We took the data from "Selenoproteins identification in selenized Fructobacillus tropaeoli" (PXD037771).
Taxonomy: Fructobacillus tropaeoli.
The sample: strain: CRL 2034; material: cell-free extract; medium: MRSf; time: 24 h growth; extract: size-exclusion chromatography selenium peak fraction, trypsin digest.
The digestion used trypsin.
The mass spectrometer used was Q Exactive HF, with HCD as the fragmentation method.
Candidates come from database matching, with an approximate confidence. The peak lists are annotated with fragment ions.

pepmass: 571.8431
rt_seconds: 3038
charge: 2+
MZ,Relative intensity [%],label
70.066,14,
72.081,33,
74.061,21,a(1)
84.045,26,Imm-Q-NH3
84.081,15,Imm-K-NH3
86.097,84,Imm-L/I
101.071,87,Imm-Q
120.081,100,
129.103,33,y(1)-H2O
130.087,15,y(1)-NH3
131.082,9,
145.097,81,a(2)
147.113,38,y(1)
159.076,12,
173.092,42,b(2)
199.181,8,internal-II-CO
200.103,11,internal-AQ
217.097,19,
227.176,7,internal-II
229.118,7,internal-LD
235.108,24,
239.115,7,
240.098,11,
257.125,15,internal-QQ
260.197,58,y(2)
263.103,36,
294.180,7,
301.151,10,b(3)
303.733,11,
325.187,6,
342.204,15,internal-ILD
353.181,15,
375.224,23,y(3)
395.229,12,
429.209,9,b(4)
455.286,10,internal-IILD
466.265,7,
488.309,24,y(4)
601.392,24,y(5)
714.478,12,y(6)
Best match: TAQQIILDLK (prob. 99%)
Molecular formula: C51H91N13O16 | Calculated monoisotopic mass: 1141.6707 Da | Error: +0.9 ppm | Explained intensity: 68% | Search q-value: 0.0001 | From protein: Holliday junction branch migration complex subunit RuvA (ruvA, A0A3F3GZY5) | Residues: 118-127 | Organism: Fructobacillus tropaeoli | Measured neutral mass: 1141.672 Da | Order taken from the database: T1-A2